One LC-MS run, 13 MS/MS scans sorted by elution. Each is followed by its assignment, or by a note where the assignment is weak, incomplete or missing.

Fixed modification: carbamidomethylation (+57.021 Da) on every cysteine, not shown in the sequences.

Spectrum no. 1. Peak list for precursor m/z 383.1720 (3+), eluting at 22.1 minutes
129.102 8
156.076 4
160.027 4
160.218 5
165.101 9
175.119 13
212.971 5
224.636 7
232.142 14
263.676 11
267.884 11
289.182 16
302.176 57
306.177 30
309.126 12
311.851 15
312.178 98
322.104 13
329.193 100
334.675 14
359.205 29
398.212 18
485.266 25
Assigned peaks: 175.12: y1 +R | 232.14: y2 +G | 329.19: y3 +P | 165.10: y3^2 | 398.21: y4-98
Best hit: KRS[+79.9663]SLS[+79.9663]PGR
Reliability: tentative, 45%
Other contenders: KRSS[+79.9663]LS[+79.9663]PGR (tentative, 45%)
Too few site-determining ions to place the modification firmly.

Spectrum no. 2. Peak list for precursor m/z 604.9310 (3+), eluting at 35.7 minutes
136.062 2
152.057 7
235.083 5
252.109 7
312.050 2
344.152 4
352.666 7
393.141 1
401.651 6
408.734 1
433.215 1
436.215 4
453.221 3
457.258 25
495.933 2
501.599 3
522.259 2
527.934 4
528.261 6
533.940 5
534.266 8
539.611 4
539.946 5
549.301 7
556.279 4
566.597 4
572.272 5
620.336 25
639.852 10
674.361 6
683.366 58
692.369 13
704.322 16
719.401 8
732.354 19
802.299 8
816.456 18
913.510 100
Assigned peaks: 436.22: y4 | 549.30: y5 +L | 620.34: y6 +A | 719.40: y7 +V | 816.46: y8 +P | 408.73: y8^2 | 913.51: y9 +P | 457.26: y9^2 | 252.11: b2 +NH | 732.35: y14-98^2 | 235.08: b2-17 | 802.30: b7-98 | 401.65: b7-98^2 | 572.27: p-98^3
Best hit: NHS[+79.9663]GS[+79.9663]RTPPVALSSSR
Reliability: tentative, 60%
Other contenders: NHS[+79.9663]GSRT[+79.9663]PPVALSSSR (doubtful, 20%); NHSGS[+79.9663]RT[+79.9663]PPVALSSSR (doubtful, 5%)
Too few site-determining ions to place the modification firmly.

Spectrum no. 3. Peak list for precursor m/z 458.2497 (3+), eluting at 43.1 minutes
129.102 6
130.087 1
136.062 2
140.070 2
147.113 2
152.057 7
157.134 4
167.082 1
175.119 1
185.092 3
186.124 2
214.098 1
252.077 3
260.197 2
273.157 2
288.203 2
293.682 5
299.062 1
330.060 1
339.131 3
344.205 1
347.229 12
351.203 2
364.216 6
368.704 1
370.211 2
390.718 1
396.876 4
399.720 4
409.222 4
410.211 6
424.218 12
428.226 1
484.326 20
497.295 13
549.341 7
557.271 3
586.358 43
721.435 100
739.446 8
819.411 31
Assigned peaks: 175.12: y1 +R | 288.20: y2 +L | 484.33: y4 +PV | 819.41: y7 +PAS[+79.9663] | 410.21: y7^2 | 396.88: y11^3 | 721.44: y7-98 | 497.30: y10-98^2 | 351.20: b4-18 | 157.13: a2 | 167.08: internal PS-18 | 185.09: internal PS | 186.12: internal GK | 273.16: internal SGK | 370.21: internal PSGK
Best hit: AIPSGKPAS[+79.9663]PVLR
Reliability: fairly confident, 90%
Intensity explained: 57%

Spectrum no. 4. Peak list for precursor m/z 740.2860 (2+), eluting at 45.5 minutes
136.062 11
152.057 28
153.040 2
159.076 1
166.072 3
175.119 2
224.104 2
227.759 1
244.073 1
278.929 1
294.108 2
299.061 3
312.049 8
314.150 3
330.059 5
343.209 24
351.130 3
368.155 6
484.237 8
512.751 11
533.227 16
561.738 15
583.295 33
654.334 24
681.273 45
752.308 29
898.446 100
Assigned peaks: 175.12: y1 +R | 343.21: y3 +PA | 681.27: y6 +GNS[+79.9663] | 752.31: y7 +A | 159.08: b2 +TG | 583.30: y6-98 | 654.33: y7-98 | 898.45: y9-98 | 533.23: y10-98^2 | 561.74: y11-98^2
Best hit: TGTGS[+79.9663]PFAGNS[+79.9663]PAR
Reliability: confident, 98%
Intensity explained: 75%

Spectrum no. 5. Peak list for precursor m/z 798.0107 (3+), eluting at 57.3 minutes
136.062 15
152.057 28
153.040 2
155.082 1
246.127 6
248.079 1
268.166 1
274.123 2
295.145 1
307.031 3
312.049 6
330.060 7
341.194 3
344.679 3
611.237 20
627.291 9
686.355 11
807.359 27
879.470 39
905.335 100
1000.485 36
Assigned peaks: 341.19: y3 +HGK | 879.47: y9 | 905.34: b8 | 611.24: b6-98 | 807.36: b8-98 | 155.08: internal PG | 268.17: internal PGL
Best hit: [-17.0265]-QGGRCS[+79.9663]PVPGLSSS[+79.9663]PSGSPLHGK
Reliability: tentative, 45%
Other contenders: [-17.0265]-QGGRCS[+79.9663]PVPGLSS[+79.9663]SPSGSPLHGK (doubtful, 5%); [-17.0265]-QGGRCS[+79.9663]PVPGLS[+79.9663]SSPSGSPLHGK (doubtful, 5%); other (tentative, 45%)
Too few site-determining ions to place the modification firmly.

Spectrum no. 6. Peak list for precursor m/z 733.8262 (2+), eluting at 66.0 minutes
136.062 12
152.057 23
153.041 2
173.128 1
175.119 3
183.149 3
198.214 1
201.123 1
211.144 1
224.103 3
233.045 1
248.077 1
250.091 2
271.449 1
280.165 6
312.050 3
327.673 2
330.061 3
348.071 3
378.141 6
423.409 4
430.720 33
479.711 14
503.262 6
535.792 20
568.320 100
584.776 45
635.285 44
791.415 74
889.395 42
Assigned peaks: 175.12: y1 +R | 568.32: y6 | 889.40: y9 +PGS[+79.9663] | 201.12: b2 +LS | 791.42: y9-98 | 479.71: y10-98^2 | 584.78: y12-98^2 | 280.17: b3-18 | 173.13: a2 | 183.15: internal PL-28 | 211.14: internal PL | 378.14: internal PLS[+79.9663]
Best hit: LSPLS[+79.9663]PGS[+79.9663]PGPAAR
Reliability: fairly confident, 90%
Intensity explained: 64%

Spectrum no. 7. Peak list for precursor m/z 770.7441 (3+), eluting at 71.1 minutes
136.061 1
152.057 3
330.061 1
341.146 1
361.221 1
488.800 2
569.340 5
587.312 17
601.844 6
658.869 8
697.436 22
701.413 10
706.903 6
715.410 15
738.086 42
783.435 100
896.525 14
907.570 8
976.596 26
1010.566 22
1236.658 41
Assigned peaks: 361.22: y3 +VSR | 587.31: y5 +PE | 783.44: y7 +PV | 896.53: y8 +L | 1010.57: y9 +N | 1236.66: y11 +PE | 569.34: b5 | 697.44: b6 +K | 907.57: b8 +PL | 976.60: b9-98 | 488.80: b9-98^2 | 601.84: b11-98^2 | 658.87: b12-98^2 | 715.41: b13-98^2 | 738.09: p-98^3 | 341.15: internal PEN
Best hit: RLEGLKPLS[+79.9663]PENLPVPEVSR
Reliability: fairly confident, 90%
Intensity explained: 94%

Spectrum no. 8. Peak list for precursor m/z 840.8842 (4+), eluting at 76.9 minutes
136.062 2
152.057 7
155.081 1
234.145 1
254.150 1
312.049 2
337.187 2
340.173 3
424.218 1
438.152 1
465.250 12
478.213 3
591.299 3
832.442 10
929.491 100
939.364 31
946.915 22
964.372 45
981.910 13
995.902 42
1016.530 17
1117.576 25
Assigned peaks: 234.15: y2 +SK | 478.21: y4 +ED | 591.30: y5 +I | 832.44: y8 +GAL | 929.49: y9 +P | 465.25: y9^2 | 1016.53: y10 +S | 1117.58: y11 +T | 438.15: b3 +RNS[+79.9663] | 939.36: b15^2 | 995.90: b16^2 +I | 340.17: b3-98 | 964.37: b8-98 | 946.92: b16-98^2 | 155.08: internal PG | 254.15: internal PGV
Best hit: RNS[+79.9663]PM[+15.9949]AQT[+79.9663]PPCHLPNIPGVTSPGALIEDSK
Reliability: fairly confident, 90%
Intensity explained: 92%

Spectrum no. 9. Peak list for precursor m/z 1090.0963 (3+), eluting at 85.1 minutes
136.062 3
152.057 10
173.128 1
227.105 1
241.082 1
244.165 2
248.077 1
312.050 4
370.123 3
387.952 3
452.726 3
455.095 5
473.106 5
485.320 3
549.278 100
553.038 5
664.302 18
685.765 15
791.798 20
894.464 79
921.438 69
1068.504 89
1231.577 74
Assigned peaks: 549.28: y4 | 664.30: y5 +D | 921.44: y8 +SAV | 1068.50: y9 +F | 1231.58: y10 +Y
Best hit: S[+79.9663]AVHYDEDSGS[+79.9663]EEETLQYFSAVDPNYR
Reliability: doubtful, 10%
Other contenders: S[+79.9663]AVHYDEDS[+79.9663]GSEEETLQYFSAVDPNYR (doubtful, 10%); S[+79.9663]AVHYDEDSGSEEET[+79.9663]LQYFSAVDPNYR (doubtful, 10%); SAVHYDEDS[+79.9663]GS[+79.9663]EEETLQYFSAVDPNYR (doubtful, 5%); other (leaning, 65%)
Too few site-determining ions to place the modification firmly.

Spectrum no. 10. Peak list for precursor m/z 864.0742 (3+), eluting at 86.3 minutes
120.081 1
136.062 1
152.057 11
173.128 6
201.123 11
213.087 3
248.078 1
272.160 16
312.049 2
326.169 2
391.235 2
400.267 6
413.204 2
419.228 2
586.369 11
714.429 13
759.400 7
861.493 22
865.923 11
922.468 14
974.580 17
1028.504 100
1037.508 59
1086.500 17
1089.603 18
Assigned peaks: 400.27: y3 +KPR | 586.37: y5 +SV | 714.43: y6 +Q | 861.49: y7 +F | 974.58: y8 +L | 1089.60: y9 +D | 1086.50: y19^2 | 201.12: b2 +SL | 272.16: b3 +A | 419.23: b4 +F | 1037.51: y19-98^2 | 173.13: a2 | 391.24: a4 | 213.09: internal PD | 326.17: internal PDL | 413.20: internal PDLS | 120.08: immonium F
Best hit: SLAFPDLSEGSS[+79.9663]TEDLFQSVKPR
Reliability: doubtful, 30%
Other contenders: SLAFPDLS[+79.9663]EGSSTEDLFQSVKPR (doubtful, 25%); SLAFPDLSEGS[+79.9663]STEDLFQSVKPR (doubtful, 25%); SLAFPDLSEGSST[+79.9663]EDLFQSVKPR (doubtful, 5%)
Too few site-determining ions to place the modification firmly.

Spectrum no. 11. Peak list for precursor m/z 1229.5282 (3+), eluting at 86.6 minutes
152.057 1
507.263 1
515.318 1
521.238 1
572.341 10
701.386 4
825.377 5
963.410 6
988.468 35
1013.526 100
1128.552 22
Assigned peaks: 515.32: y5 | 572.34: y6 +G | 701.39: y7 +E | 1013.53: y10 +PSQ | 507.26: y10^2 | 1128.55: y11 +D | 825.38: y16^2
Best hit: EVDPS[+79.9663]TGELQSLQMPESEGPSS[+79.9663]LDPSQEGPTGLK
Reliability: doubtful, 10%
Other contenders: EVDPSTGELQS[+79.9663]LQMPESEGPSS[+79.9663]LDPSQEGPTGLK (doubtful, 5%); EVDPS[+79.9663]TGELQSLQMPESEGPS[+79.9663]SLDPSQEGPTGLK (doubtful, 5%); EVDPSTGELQS[+79.9663]LQMPESEGPS[+79.9663]SLDPSQEGPTGLK (doubtful, 5%); other (leaning, 75%)
Too few site-determining ions to place the modification firmly.

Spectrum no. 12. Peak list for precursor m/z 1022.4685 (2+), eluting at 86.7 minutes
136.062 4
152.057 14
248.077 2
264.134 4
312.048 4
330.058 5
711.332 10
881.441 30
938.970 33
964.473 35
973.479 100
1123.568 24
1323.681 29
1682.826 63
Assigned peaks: 711.33: y7 | 881.44: y9 +GI | 1123.57: y11 +LE | 1323.68: y13 +SL | 1682.83: y17 | 938.97: y19^2 +PP | 264.13: b3-98 | 973.48: p-98^2
Best hit: S[+79.9663]PPSGSQSLLEGIMTASSSK
Reliability: fairly confident, 90%
Intensity explained: 82%

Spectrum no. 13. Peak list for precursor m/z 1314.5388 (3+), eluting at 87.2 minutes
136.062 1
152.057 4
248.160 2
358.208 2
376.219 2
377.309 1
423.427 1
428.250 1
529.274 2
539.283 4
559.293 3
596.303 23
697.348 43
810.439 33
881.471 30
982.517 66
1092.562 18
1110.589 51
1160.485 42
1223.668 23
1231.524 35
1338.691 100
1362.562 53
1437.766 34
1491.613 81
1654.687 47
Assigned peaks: 248.16: y2 +TK | 376.22: y3 +Q | 539.28: y4 +Y | 596.30: y5 +G | 697.35: y6 +T | 810.44: y7 +L | 881.47: y8 +A | 982.52: y9 +T | 1110.59: y10 +Q | 1223.67: y11 +L | 1338.69: y12 +D | 1437.77: y13 +V | 428.25: b4 | 559.29: b5 +M | 1160.49: b10 | 1231.52: b11 +A | 1362.56: b12 +M | 1491.61: b13 +E | 1654.69: b14 +Y | 358.21: y3-18 | 1092.56: y10-18
Best hit: KGELMENDQDAMEYS[+79.9663]S[+79.9663]EEEEVDLQTALTGYQTK
Reliability: leaning, 65%
Other contenders: KGELMENDQDAMEY[+79.9663]SS[+79.9663]EEEEVDLQTALTGYQTK (doubtful, 20%); KGELMENDQDAMEY[+79.9663]S[+79.9663]SEEEEVDLQTALTGYQTK (doubtful, 10%)
Too few site-determining ions to place the modification firmly.

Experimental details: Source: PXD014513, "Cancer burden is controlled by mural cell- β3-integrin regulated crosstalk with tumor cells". Origin (species): Mus musculus. Lysis in 8 M urea, dilution to 2 M with HEPES, trypsin digestion, Oasis-HLB desalting, TiO2 phosphopeptide enrichment; LC-MS/MS on Q Exactive Plus. Sample conditions: extract: TiO2 phosphopeptide enrichment. Enzyme: trypsin. Spectra were acquired on Q Exactive Plus.